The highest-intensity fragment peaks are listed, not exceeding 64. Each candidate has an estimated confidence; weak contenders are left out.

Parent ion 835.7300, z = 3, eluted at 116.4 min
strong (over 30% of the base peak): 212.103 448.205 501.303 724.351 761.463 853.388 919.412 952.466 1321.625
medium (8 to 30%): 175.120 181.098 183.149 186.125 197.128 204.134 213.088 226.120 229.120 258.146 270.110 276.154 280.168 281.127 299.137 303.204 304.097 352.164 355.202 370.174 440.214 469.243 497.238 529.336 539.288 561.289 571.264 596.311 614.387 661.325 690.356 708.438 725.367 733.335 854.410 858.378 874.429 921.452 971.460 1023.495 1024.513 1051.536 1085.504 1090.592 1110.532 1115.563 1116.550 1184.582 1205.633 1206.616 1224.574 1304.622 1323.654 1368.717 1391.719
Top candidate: MGDATLGPDLNVPNSAVEYLGDEK [99%]
Modified residues: none
Elemental formula: C107H169N27O40S
Monoisotopic mass: 2504.1741 Da
Precursor mass error: -2.4 ppm
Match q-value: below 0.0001
Protein match: Cytochrome c (Rmet_4636, Q1LEC8)
Position in protein: 219-242
Taxon: Cupriavidus metallidurans
Precursor neutral mass: 2504.168 Da
Stretches of unproven order: M1-D3, A4-D9, G21-D22, E23-K24
Fragment annotation:
* 276.154 = y2 +EK
* 448.205 = y4 +GD
* 561.289 = y5 +L
* 724.351 = y6 +Y
* 853.388 = y7 +E
* 952.466 = y8 +V
* 1023.495 = y9 +A
* 1110.532 = y10 +S
* 1224.574 = y11 +N
* 1321.625 = y12 +P
* 661.325 = y12 2+
* 304.097 = b3 +MGD
* 858.378 = b9
* 971.460 = b10 +L
* 1085.504 = b11 +N
* 1184.582 = b12 +V
* 258.146 = y2-H2O
* 1304.622 = y12-NH3
* 921.452 = y17-H2O 2+
* 571.264 = b6-H2O
* 270.110 = int GPD
* 281.127 = int PNS-H2O
* 299.137 = int PNS
* 370.174 = int PNSA
* 440.214 = int PDLN
* 469.243 = int PNSAV
* 539.288 = int PDLNV

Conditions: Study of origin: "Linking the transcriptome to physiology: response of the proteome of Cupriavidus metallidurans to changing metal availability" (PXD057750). The sample was taken from Cupriavidus metallidurans CH34. Conditions of this sample: medium: Tris-buffered mineral salt medium with sodium gluconate. The proteins underwent trypsin digestion. The mass spectrometer used was Orbitrap Exploris 480, with HCD as the fragmentation method.